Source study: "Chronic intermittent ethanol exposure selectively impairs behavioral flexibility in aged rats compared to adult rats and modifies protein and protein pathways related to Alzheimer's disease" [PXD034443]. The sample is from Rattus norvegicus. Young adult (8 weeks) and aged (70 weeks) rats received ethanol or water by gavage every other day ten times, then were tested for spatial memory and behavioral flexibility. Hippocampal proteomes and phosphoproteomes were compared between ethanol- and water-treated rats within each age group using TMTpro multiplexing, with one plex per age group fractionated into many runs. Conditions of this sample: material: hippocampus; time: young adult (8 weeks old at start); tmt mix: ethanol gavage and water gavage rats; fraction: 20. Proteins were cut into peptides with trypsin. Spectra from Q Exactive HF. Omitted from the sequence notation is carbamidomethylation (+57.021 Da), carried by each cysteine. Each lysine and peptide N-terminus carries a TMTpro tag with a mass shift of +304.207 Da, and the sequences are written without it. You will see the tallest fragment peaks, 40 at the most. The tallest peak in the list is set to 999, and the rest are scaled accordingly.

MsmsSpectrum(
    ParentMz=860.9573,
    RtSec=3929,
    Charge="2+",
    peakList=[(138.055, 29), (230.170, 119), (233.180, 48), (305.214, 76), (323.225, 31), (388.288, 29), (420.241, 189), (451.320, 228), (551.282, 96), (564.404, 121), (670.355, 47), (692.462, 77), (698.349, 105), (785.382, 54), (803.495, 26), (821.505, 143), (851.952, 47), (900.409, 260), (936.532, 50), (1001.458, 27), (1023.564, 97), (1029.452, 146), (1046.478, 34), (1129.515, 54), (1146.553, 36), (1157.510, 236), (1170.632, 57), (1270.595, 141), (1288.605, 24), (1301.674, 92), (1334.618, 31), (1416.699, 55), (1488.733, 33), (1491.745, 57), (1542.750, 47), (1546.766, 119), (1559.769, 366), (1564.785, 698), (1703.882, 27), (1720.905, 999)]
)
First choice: DMFSDEQLK
Est. probability: 99%
Modifications: only the fixed ones
Precursor mass error: +0.1 ppm
Matched intensity: 65%
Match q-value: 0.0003
Protein: Rho guanine nucleotide exchange factor 9 (Arhgef9, Q9QX73)
Position in protein: 145-153
Precursor neutral mass: 1719.900 Da
Stretches of unproven order: none
Peak assignments: 1720.905 p | 900.409 b5 | 1157.510 b7 | 451.320 y1 | 420.241 b1 | 1029.452 b6 | 821.505 y4 | 1270.595 b8 | 564.404 y2 | 698.349 b3 | 1023.564 y6 | 551.282 b2 | 1301.674 y8 | 692.462 y3 | 305.214 cleaved tag | 1170.632 y7 | 785.382 b4 | 1129.515 a7 | 936.532 y5 | 851.952 p-H2O 2+ | 670.355 a3 | 1001.458 a6 | 803.495 y4-H2O